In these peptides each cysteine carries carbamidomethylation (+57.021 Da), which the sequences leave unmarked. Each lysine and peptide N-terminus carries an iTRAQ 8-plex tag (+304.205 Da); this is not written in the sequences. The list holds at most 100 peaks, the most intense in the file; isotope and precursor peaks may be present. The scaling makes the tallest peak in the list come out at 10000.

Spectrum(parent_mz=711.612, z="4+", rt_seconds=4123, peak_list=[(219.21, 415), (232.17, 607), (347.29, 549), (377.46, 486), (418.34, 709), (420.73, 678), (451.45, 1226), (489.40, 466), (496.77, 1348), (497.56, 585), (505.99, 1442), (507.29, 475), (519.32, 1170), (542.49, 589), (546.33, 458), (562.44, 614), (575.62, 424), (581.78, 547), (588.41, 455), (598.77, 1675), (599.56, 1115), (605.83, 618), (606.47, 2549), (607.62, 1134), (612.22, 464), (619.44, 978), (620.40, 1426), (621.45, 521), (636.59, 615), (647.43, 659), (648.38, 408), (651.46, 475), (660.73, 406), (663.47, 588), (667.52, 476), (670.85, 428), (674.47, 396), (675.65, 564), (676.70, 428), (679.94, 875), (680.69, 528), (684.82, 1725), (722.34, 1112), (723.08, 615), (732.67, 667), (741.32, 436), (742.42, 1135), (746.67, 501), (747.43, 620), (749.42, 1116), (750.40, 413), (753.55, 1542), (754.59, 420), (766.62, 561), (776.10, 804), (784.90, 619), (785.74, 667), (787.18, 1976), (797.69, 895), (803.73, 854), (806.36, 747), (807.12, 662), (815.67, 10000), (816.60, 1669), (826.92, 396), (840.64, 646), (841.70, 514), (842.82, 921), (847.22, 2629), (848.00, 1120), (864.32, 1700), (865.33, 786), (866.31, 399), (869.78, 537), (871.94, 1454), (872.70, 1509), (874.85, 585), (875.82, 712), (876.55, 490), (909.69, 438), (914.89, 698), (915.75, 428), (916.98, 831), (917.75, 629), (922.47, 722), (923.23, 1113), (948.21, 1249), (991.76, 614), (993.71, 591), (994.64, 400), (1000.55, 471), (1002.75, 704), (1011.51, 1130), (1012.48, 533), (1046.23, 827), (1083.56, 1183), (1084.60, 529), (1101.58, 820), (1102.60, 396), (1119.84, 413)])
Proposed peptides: {"TTVFSCTLGEKFDETTADGR": "99%"}
PTMs: only the fixed ones; Chemical formula: C108[13C]14H195N31[15N]2O42S; Intensity explained: 42%; Bond coverage: 17 of 19; Precursor neutral mass: 2842.419 Da
Explained peaks: 232.17 (y2), 347.29 (y3), 418.34 (y4), 489.40 (b2-H2O), 507.29 (b2), 519.32 (y5), 588.41 (b3-H2O), 606.47 (b3), 607.62 (b3 M+1), 620.40 (y6), 621.45 (y6 M+1), 722.34 (y10++), 749.42 (y7), 750.40 (y7 M+1), 753.55 (b4), 754.59 (b4 M+1), 787.18 (y11++), 815.67 (y12++), 840.64 (b5), 864.32 (y8), 865.33 (y8 M+1), 871.94 (y13++), 916.98 (b11++), 1000.55 (b6), 1011.51 (y9), 1012.48 (y9 M+1), 1046.23 (y16++), 1083.56 (b7-H2O), 1084.60 (b7-H2O M+1), 1101.58 (b7), 1102.60 (b7 M+1)

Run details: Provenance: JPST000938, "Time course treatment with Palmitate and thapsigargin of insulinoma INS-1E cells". The biological source of the sample is Rattus rattus. Sample conditions: material: INS-1E insulinoma cells; strain: INS-1E. Proteolytic enzyme: trypsin. Acquisition: CID on LTQ Orbitrap Velos. Expect fragment mass errors of up to 0.5 m/z.